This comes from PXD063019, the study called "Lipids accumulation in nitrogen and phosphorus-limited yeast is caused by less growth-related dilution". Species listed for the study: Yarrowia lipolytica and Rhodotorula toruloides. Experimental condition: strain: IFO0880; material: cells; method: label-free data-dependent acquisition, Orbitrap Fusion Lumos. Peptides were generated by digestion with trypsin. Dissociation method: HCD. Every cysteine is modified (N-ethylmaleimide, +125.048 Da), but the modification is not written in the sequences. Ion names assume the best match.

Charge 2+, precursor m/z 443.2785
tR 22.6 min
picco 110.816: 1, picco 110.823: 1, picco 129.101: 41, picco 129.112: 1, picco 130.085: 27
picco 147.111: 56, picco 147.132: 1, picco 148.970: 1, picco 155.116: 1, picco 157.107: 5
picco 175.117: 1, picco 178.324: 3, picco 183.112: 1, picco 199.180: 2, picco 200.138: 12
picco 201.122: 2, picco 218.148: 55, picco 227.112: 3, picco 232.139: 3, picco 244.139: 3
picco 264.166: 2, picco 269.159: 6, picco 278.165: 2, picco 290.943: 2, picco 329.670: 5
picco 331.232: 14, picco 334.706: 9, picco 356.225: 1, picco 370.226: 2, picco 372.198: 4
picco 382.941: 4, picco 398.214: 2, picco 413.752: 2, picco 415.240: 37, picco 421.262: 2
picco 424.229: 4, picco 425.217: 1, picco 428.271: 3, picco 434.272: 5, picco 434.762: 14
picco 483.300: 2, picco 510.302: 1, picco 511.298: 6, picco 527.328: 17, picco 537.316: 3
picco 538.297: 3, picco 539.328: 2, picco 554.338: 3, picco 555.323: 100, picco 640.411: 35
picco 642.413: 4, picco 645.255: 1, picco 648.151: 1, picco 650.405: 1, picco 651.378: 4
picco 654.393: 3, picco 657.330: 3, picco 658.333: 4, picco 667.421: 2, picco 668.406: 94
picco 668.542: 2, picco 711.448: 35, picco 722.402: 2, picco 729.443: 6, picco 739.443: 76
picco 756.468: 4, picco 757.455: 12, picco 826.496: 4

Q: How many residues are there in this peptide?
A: Residue count: 8.

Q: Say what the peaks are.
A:
mz,ion
147.111,y1
218.148,y2
331.232,y3
642.413,y6
729.443,y7
244.139,b2
555.323,b5
278.165,b5++
668.406,b6
334.706,b6++
739.443,b7
370.226,b7++
129.101,y1-H2O
130.085,y1-NH3
200.138,y2-H2O
201.122,y2-NH3
356.225,y7-H2O++
227.112,b2-NH3
424.229,b4-H2O
425.217,b4-NH3
537.316,b5-H2O
538.297,b5-NH3
269.159,b5-H2O++
651.378,b6-NH3
129.112,a1
527.328,a5
640.411,a6
711.448,a7
434.272,p-H2O++
434.762,p-NH3++

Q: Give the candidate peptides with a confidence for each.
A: RSPTILAK
Reliability: high, 98%
Other possibilities: none in contention